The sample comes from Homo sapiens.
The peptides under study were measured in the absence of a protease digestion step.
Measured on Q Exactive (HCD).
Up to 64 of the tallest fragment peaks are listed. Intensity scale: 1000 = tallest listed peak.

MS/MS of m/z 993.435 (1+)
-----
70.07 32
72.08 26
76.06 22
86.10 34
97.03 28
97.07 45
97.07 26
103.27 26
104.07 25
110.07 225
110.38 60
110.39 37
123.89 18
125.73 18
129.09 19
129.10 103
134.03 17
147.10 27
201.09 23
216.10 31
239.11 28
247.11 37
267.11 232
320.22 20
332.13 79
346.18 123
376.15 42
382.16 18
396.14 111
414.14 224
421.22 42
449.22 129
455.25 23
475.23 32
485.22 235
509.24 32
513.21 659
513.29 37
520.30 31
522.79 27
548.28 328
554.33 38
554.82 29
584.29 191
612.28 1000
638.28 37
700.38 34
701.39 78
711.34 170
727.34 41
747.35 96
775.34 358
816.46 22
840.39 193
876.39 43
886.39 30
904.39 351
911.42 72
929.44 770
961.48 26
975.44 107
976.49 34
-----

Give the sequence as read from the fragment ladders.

With a charge of 1+, the precursor at m/z 993.435 amounts to 992.428 Da as a neutral molecule.

Reading from the N-terminal end, the b series starts at a proton (1.007):
b2 267.11: +266.10 = a gap that could be E + H
b3 414.14: +147.03 = M(+15.99)
b4 513.21: +99.07 = V
b5 612.28: +99.07 = V
b6 775.34: +163.06 = Y
b7 904.39: +129.05 = E
Subtracting water and the last b ion from MH+: 71.03 = A

These steps get as far as <gap 266.10>M[Oxidation]VVYEA, leaving the gaps open.

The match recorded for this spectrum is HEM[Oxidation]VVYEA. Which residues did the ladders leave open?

Gap 266.10 -> HE (266.102)
Its calculated mass is 992.427 Da, and the precursor gives 992.428.

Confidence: almost certain
Peaks accounted for:
- 382.16: y(3) +YEA
- 727.34: y(6) +M[Oxidation]VV
- 267.11: b(2) +HE
- 414.14: b(3) +M[Oxidation]
- 513.21: b(4) +V
- 612.28: b(5) +V
- 775.34: b(6) +Y
- 904.39: b(7) +E
- 201.09: y(2)-18
- 449.22: b(4)-64
- 548.28: b(5)-64
- 711.34: b(6)-64
- 840.39: b(7)-64
- 239.11: a(2)
- 485.22: a(4)
- 584.29: a(5)
- 747.35: a(6)
- 876.39: a(7)
- 929.44: prec-64
- 247.11: int. M[Oxidation]V
- 346.18: int. M[Oxidation]VV
- 376.15: int. EM[Oxidation]V
- 475.23: int. EM[Oxidation]VV
- 509.24: int. M[Oxidation]VVY
- 72.08: immonium V
- 110.07: immonium H